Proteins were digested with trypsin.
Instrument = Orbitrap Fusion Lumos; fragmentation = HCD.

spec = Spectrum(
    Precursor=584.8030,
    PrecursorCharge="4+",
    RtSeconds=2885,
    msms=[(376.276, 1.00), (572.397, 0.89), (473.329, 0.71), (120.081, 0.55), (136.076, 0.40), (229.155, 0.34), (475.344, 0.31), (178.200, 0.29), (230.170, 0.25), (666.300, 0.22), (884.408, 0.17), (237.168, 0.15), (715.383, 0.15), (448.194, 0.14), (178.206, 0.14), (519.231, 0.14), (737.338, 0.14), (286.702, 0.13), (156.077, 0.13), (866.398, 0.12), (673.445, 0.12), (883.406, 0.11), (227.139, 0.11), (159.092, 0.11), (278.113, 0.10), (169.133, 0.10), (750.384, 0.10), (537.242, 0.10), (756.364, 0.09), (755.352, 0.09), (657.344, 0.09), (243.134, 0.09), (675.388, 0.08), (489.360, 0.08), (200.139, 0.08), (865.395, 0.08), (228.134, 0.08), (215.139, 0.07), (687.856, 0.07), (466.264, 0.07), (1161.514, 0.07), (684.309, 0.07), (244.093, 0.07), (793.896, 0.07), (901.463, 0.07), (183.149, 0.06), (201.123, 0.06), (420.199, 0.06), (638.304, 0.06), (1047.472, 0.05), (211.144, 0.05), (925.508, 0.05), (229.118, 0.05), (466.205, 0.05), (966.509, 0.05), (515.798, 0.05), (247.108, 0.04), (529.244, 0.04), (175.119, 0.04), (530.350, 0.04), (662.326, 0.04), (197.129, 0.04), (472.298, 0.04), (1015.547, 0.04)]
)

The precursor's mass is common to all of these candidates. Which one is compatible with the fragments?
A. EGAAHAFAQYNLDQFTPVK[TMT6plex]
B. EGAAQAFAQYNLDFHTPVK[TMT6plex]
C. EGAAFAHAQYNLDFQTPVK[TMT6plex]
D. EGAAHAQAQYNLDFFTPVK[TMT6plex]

EGAAHAFAQYNLDQFTPVK[TMT6plex] (A).

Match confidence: 99%
Matched peaks:
mz,ion
120.081,immonium F
136.076,immonium Y
169.133,internal PV-28
197.129,internal PV
200.139,internal NL-28
201.123,internal LD-28
228.134,internal NL
229.118,internal LD
230.170,whole tag
244.093,internal DQ
278.113,internal YN
286.702,y3^2
376.276,y1
448.194,b5-18
466.205,b5
475.344,y2
519.231,b6-18
537.242,b6
572.397,y3
666.300,b7-18
673.445,y4
684.309,b7
737.338,b8-18
755.352,b8
865.395,b9-18
883.406,b9